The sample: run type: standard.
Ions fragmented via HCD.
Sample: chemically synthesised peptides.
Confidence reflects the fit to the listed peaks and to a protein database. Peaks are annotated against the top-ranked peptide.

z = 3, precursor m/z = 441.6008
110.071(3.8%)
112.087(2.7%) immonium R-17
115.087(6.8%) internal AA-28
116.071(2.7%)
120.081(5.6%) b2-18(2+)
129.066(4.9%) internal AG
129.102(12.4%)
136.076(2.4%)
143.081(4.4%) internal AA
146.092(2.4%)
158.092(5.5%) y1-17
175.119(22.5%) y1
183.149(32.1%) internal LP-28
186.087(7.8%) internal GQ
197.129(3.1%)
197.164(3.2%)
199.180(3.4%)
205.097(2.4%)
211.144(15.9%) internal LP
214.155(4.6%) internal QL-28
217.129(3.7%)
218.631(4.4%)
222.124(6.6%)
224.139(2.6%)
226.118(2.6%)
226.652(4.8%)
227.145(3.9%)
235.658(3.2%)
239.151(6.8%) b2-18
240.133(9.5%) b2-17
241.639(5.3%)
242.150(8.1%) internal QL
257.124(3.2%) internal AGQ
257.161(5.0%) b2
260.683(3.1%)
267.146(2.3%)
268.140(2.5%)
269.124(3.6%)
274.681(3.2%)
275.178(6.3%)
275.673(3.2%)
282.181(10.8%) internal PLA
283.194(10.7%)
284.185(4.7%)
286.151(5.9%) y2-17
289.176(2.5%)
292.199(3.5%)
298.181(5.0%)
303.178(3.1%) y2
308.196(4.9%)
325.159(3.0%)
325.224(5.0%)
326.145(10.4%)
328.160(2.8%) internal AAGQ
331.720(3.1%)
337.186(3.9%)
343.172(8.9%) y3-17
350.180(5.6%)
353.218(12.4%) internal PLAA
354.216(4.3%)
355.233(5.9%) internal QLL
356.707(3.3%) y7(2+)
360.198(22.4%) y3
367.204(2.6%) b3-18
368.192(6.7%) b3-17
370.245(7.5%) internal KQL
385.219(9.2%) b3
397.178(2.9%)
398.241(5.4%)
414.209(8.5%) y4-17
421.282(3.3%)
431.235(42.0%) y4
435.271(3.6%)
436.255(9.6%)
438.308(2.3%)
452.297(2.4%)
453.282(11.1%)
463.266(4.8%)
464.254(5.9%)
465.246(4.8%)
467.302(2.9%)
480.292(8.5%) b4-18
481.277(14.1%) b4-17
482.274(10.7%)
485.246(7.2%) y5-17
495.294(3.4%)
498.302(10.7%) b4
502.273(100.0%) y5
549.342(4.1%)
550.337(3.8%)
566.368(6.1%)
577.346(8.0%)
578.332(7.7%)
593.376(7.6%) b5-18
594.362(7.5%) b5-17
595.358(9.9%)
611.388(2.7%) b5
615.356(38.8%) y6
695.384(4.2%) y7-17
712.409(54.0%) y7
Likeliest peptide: QKQLLPLAAGQR, probability 99%
PTMs: none; Formula: C58H103N19O16; Calculated mass: 1321.7830 Da; Mass error: -1.8 ppm